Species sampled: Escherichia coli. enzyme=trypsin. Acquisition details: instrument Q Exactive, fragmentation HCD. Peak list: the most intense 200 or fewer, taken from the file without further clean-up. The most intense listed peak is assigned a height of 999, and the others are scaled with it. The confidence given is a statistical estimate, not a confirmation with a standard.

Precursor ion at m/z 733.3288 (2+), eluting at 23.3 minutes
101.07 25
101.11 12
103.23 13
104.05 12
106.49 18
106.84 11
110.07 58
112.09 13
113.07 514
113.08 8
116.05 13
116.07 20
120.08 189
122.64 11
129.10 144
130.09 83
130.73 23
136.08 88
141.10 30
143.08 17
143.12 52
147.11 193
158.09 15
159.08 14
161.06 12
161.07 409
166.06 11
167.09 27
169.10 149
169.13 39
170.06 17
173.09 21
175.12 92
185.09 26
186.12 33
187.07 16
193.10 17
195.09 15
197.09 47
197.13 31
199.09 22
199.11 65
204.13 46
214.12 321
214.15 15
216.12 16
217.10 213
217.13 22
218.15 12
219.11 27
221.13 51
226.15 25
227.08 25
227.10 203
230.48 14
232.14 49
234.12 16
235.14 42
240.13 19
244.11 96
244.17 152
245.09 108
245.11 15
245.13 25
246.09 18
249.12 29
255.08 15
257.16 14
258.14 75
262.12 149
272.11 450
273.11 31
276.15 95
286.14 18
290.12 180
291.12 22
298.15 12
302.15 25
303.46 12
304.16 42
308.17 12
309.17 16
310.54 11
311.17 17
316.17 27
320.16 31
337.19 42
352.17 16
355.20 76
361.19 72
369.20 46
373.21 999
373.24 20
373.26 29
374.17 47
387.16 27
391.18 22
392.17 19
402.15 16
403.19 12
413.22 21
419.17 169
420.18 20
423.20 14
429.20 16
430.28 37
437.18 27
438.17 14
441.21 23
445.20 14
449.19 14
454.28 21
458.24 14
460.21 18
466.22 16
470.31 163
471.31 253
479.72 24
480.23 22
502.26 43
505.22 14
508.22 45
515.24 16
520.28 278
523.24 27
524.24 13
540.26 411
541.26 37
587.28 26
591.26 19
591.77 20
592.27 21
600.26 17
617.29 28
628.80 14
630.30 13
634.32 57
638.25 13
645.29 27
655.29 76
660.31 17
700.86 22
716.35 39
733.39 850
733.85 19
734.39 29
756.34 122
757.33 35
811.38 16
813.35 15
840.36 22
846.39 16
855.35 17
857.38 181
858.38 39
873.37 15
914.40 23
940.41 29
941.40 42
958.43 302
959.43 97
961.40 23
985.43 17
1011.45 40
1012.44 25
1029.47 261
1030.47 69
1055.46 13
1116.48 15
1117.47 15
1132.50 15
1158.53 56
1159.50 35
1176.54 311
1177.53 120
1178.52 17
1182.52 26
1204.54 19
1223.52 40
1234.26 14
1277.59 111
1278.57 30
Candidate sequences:
#1 (cam)-MTFATTTDGNHGR - 0.75
#2 M(cam)TFATTTDGNHGR - 0.10
Positional isomers that this scan does not fully resolve.
Peak labels under the best match: 104.05 M immonium, 110.07 H immonium, 112.09 R-NH3 immonium, 120.08 F immonium, 158.09 y1-NH3, 161.07 a1, 167.09 HG-CO internal, 173.09 AT internal, 175.12 y1, 195.09 HG internal, 219.11 FA internal, 221.13 TF-CO internal, 232.14 y2, 249.12 TF internal, 262.12 a2, 272.11 b2-H2O, 273.11 b2-H2O isotope, 290.12 b2, 291.12 b2 isotope, 302.15 TFA-H2O internal, 320.16 TFA internal, 352.17 y3-NH3, 369.20 y3, 419.17 b3-H2O, 420.18 b3-H2O isotope, 429.20 y8 2+, 437.18 b3, 466.22 y4-NH3, 479.72 y9 2+, 508.22 b4, 515.24 y10 2+, 523.24 y5-NH3, 524.24 y5-NH3 isotope, 540.26 y5, 541.26 y5 isotope, 591.26 b5-H2O, 630.30 y12-H2O 2+, 655.29 y6, 756.34 y7, 757.33 y7 isotope, 840.36 y8-NH3, 857.38 y8, 858.38 y8 isotope, 941.40 y9-NH3, 958.43 y9, 959.43 y9 isotope, 1011.45 y10-H2O, 1012.44 y10-NH3, 1029.47 y10, 1030.47 y10 isotope, 1158.53 y11-H2O, 1159.50 y11-NH3, 1176.54 y11, 1177.53 y11 isotope, 1277.59 y12